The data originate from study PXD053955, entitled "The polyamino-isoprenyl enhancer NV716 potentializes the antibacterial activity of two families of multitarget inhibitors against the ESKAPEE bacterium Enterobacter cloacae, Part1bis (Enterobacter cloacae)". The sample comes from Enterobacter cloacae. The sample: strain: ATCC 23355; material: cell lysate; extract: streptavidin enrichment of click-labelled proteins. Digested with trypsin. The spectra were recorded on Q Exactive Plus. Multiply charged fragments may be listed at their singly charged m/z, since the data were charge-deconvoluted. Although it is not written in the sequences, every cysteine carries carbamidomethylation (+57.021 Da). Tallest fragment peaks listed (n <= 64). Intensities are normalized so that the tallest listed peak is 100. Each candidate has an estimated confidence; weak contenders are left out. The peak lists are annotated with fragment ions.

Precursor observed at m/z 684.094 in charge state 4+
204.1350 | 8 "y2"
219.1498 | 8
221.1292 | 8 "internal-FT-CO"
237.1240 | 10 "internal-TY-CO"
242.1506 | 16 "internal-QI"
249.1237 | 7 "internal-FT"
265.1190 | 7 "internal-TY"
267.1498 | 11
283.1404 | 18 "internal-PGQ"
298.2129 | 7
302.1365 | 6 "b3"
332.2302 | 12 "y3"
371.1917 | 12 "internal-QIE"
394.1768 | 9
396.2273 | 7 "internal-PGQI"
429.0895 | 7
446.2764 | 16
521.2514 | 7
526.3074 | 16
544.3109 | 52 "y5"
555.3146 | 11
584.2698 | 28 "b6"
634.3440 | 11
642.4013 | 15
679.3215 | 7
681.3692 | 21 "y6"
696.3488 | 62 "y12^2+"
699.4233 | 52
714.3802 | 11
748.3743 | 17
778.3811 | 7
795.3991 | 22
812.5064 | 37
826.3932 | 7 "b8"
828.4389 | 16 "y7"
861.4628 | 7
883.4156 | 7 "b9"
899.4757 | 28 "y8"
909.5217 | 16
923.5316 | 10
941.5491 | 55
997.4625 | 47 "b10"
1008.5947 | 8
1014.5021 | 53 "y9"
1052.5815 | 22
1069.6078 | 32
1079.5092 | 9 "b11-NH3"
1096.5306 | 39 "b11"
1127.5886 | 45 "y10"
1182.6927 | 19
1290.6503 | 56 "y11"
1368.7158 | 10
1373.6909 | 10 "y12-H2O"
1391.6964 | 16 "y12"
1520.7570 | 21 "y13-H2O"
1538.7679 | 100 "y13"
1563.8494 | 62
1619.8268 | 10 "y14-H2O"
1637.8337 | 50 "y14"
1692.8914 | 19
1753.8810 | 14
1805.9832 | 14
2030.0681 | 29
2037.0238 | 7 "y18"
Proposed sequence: VSDPGQIEGNVVFTYLDAFHPDKGK - secure
PTMs: none
Calculated monoisotopic mass: 2732.3446 Da
Intensity explained: 57%
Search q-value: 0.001
Observed mass: 2732.347 Da